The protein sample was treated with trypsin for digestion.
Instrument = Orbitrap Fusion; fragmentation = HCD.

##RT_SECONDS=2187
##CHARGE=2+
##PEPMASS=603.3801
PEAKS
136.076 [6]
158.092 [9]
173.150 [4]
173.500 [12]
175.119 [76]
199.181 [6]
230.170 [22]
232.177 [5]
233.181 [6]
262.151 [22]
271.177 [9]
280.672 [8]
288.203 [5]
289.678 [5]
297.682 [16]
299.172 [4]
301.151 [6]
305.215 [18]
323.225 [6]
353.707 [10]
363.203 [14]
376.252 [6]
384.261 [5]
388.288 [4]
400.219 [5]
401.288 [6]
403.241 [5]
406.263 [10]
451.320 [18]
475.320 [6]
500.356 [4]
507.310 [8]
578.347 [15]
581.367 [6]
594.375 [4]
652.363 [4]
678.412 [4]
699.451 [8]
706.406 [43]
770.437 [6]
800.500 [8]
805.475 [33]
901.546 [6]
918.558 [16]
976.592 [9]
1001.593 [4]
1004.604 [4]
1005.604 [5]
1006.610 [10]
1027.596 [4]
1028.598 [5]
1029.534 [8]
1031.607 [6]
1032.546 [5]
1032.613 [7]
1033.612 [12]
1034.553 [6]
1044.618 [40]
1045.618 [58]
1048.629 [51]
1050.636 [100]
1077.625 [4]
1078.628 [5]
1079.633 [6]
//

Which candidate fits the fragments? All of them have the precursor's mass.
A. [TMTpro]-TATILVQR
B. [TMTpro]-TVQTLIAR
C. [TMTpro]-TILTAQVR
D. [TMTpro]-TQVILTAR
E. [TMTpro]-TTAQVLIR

Candidate E.

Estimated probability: 99%
Assigned peaks: {"y1+": 175.119, "y2+": 288.203, "y3+": 401.288, "y4+": 500.356, "y6+": 699.451, "y7+": 800.500, "b1+": 406.263, "b2+": 507.310, "b3+": 578.347, "b4+": 706.406, "b5+": 805.475, "b6+": 918.558, "y1-NH3+": 158.092, "y2-NH3+": 271.177, "y3-NH3+": 384.261, "a4+": 678.412, "parent-H2O++": 594.375, "int. AQV": 299.172, "int. TAQ": 301.151, "int. TAQV": 400.219, "whole tag": 305.215}